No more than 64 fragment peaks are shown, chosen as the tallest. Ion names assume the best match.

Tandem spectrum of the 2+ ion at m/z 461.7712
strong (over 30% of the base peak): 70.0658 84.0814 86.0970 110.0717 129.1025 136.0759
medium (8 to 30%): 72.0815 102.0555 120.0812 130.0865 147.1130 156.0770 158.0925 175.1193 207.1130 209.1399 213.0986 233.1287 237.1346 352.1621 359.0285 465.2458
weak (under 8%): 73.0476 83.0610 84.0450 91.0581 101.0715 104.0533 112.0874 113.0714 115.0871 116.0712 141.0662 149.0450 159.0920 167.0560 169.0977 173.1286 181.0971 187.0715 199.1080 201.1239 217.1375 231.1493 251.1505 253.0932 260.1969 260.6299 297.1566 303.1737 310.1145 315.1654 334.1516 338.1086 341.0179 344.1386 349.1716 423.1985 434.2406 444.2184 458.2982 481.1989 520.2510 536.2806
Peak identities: y1 +K 147.1130; y2 +L 260.1969; y4 +PT 458.2982; b2 +HV 237.1346; b3 +D 352.1621; b4 +L 465.2458; b4(2+) 233.1287; y1-H2O 129.1025; y1-NH3 130.0865; b3-H2O 334.1516; a2 209.1399; internal PT-H2O 181.0971; internal PT 199.1080; imm(P) 70.0658; imm(V) 72.0815; imm(K-NH3) 84.0814; imm(L/I) 86.0970; imm(H) 110.0717
Interpretation: HVDLPTLK, probability 99%
Modified residues: none | Intensity explained: 59% | Observed mass: 921.528 Da

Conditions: Sample species: Staphylococcus aureus. Sample conditions: strain: SA191REV (sequence type 239); material: cells; medium: LB. The digest was prepared with trypsin. The data come from Q Exactive HF.